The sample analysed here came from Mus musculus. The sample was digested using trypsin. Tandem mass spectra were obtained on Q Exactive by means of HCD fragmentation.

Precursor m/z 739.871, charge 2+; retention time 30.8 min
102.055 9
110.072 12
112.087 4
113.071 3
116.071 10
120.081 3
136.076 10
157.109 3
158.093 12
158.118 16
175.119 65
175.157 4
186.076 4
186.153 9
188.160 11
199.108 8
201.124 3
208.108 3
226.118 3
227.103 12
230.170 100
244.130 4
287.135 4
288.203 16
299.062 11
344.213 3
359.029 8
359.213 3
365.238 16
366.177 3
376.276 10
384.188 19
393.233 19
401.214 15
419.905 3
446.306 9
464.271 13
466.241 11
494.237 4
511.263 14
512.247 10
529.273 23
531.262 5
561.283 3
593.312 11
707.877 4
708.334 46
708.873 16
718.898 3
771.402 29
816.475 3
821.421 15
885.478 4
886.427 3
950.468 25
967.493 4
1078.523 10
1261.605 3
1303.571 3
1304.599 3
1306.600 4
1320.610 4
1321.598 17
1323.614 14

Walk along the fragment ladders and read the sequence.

Precursor m/z = 739.871, charge = 2+, neutral mass = 1477.727 Da.

y ions in order from the C-terminus, measured from water plus a proton (19.018):
y1 175.119: +156.101 = R
y3 401.214: +226.095 = a gap that could be E + P
y4 529.273: +128.059 = Q
y6 771.402: +242.129 = a gap that could be E + L/I
y7 886.427: +115.025 = D
MH+ - last y ion: 592.31 = unidentified residues

b ladder, starting at 1.007 for a proton, read from the N-terminus:
b1 393.233: +392.226 = Y with the terminal +229.16
b2 464.271: +71.038 = A
b3 593.312: +129.041 = E
b4 708.334: +115.022 = D
b5 821.421: +113.087 = L/I
b6 950.468: +129.047 = E
b7 1078.523: +128.055 = Q
Gap between the last b ion and the whole peptide (MH+, less water): 382.20 = unidentified residues

Sequence with mass gaps: (tmt)-YAEDLEQ<226.095>R. L is written for L/I.

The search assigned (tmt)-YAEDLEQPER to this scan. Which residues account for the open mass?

- PE: calculated 226.095, observed 226.095
Its calculated mass is 1477.725 Da, and the precursor gives 1477.727.

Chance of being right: 99%
Matched peaks:
- 102.055: imm(E)
- 112.087: imm(R-NH3)
- 136.076: imm(Y)
- 157.109: y(1)-H2O
- 158.093: y(1)-NH3
- 175.119: y(1)
- 199.108: internal PE-CO
- 226.118: internal QP
- 227.103: internal PE
- 230.170: intact tag
- 287.135: y(2)-NH3
- 365.238: a(1)
- 384.188: y(3)-NH3
- 393.233: b(1)
- 401.214: y(3)
- 464.271: b(2)
- 511.263: y(4)-H2O
- 512.247: y(4)-NH3
- 529.273: y(4)
- 593.312: b(3)
- 708.334: b(4)
- 771.402: y(6)
- 821.421: b(5)
- 886.427: y(7)
- 950.468: b(6)
- 1078.523: b(7)